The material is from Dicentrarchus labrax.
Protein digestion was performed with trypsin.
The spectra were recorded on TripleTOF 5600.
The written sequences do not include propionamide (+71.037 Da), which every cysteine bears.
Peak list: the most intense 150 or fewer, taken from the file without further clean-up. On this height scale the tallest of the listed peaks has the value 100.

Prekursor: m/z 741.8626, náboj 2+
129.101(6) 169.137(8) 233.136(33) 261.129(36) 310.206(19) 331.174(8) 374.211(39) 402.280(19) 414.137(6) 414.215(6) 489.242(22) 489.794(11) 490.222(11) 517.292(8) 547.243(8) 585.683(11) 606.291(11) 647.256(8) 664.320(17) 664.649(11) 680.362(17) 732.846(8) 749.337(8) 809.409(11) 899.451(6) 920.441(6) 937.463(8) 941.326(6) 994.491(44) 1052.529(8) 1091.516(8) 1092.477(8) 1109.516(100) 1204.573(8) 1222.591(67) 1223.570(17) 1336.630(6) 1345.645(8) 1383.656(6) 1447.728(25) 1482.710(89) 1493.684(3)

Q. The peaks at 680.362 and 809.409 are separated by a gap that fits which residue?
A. Gap of 129.047 observed, consistent with residue mass 129.043 for glutamate (E).

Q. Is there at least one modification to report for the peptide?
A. Yes, specifically oxidation on M1.

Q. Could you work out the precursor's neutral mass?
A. 1481.711 Da; that is (m/z − 1.00728) times 2.

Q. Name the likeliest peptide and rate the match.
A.
#1 M(ox)LIDGQEYDGVVK, probability 99%

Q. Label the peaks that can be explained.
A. 402.28 [y4], 517.29 [y5], 680.36 [y6], 809.41 [y7], 937.46 [y8], 994.49 [y9], 1109.52 [y10], 1222.59 [y11], 261.13 [b2], 374.21 [b3], 489.24 [b4], 1336.63 [b12], 920.44 [y8-NH3], 1091.52 [y10-H2O], 1092.48 [y10-NH3], 1204.57 [y11-H2O], 233.14 [a2], 732.85 [precursor-H2O++]

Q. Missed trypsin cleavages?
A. None present.

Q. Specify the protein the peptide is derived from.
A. Inter-alpha-trypsin inhibitor heavy chain 3b, tandem duplicate 1 (LOC127372346, A0A8P4KPX1), residues 78 to 90.

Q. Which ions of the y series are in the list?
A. y4, y5, y6, y7, y8, y9, y10 and y11.

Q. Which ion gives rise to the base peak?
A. The ion observed at m/z 1109.516 is y10. It represents the last 10 residues (DGQEYDGVVK), charge 1+.